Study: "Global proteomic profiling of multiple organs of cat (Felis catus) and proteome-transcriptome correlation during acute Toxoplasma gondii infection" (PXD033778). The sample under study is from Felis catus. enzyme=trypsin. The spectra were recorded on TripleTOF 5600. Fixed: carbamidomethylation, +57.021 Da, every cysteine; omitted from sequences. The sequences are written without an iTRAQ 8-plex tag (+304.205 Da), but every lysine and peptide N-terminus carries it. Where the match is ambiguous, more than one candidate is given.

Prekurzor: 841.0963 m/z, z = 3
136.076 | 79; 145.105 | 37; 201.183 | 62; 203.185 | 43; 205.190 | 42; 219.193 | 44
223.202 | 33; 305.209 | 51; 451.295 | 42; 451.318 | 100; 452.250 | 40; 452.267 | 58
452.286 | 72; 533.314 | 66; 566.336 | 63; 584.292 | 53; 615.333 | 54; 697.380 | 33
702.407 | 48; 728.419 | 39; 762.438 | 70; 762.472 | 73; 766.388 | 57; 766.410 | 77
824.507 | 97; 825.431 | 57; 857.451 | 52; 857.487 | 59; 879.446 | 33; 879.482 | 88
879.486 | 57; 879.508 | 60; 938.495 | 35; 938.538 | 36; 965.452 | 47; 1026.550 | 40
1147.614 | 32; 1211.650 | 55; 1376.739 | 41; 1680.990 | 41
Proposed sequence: M(+15.99)LSNLFANYAGADAPVDK
Confidence: highly likely
Modified residues: oxidation on M1 | Formula: C98[13C]14H177N27[15N]2O34S | Calculated monoisotopic mass: 2520.3144 Da | Error: -18.8 ppm | Backbone bonds with an ion: 9 of 17 | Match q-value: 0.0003
Peak annotations:
136.076 | 79 <imm. Y>; 145.105 | 37 <n/a>; 201.183 | 62 <n/a>; 203.185 | 43 <n/a>; 205.190 | 42 <n/a>; 219.193 | 44 <n/a>
223.202 | 33 <n/a>; 305.209 | 51 <cleaved tag>; 451.295 | 42 <n/a>; 451.318 | 100 <y1>; 452.250 | 40 <b1>; 452.267 | 58 <n/a>
452.286 | 72 <n/a>; 533.314 | 66 <n/a>; 566.336 | 63 <y2>; 584.292 | 53 <n/a>; 615.333 | 54 <n/a>; 697.380 | 33 <n/a>
702.407 | 48 <b4-CH4SO>; 728.419 | 39 <n/a>; 762.438 | 70 <n/a>; 762.472 | 73 <y4>; 766.388 | 57 <n/a>; 766.410 | 77 <b4>
824.507 | 97 <n/a>; 825.431 | 57 <n/a>; 857.451 | 52 <n/a>; 857.487 | 59 <n/a>; 879.446 | 33 <n/a>; 879.482 | 88 <n/a>
879.486 | 57 <b5>; 879.508 | 60 <n/a>; 938.495 | 35 <n/a>; 938.538 | 36 <n/a>; 965.452 | 47 <n/a>; 1026.550 | 40 <b6>
1147.614 | 32 <y9>; 1211.650 | 55 <b8>; 1376.739 | 41 <n/a>; 1680.990 | 41 <n/a>